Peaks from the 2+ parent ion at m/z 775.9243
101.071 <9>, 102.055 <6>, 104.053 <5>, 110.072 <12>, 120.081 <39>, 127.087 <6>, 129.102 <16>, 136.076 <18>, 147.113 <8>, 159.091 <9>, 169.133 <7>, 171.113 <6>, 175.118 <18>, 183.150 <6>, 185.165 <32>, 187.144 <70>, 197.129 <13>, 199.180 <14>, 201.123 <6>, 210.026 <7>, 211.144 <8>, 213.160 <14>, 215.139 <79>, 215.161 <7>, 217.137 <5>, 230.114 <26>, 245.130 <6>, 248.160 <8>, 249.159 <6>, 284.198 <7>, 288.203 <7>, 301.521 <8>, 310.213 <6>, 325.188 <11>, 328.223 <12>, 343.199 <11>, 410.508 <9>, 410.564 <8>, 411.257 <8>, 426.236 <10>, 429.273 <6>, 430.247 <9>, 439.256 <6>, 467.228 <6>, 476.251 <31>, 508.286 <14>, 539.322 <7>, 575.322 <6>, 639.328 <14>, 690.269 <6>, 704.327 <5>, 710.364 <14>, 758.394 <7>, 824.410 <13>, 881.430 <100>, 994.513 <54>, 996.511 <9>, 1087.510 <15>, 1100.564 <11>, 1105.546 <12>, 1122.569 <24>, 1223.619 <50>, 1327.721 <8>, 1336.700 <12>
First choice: TLITQIGNAMGYIR
Certainty: 99%
PTMs: none; Monoisotopic mass: 1549.8286 Da; Mass error: +3.5 ppm; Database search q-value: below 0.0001; Protein match: WASH complex subunit 7 (DPMN_023280, A0A9D4LMP0); Order not shown by the fragments: T1-L2
Ion assignments: 101.07: imm Q, 104.05: imm M, 136.08: imm Y, 171.11: int. IG, 175.12: y1, 187.14: a2, 197.13: b2-18, 215.14: b2, 230.11: int. TQ, 288.20: y2, 310.21: b3-18, 325.19: int. ITQ-18, 328.22: b3, 343.20: int. ITQ, 411.26: b4-18, 429.27: b4, 508.29: y4, 539.32: b5-18, 639.33: y5, 710.36: y6, 824.41: y7, 881.43: y8, 994.51: y9, 1100.56: b11, 1105.55: y10-17, 1122.57: y10, 1223.62: y11, 1336.70: y12

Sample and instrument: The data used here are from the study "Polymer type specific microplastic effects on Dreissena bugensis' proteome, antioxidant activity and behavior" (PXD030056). The biological material was derived from Dreissena rostriformis bugensis. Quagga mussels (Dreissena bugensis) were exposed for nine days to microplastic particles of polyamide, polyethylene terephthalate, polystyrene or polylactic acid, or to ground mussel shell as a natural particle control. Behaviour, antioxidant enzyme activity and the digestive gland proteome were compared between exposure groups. Sample conditions: material: digestive gland. Proteins were proteolysed with trypsin. The instrument used was Q Exactive HF-X.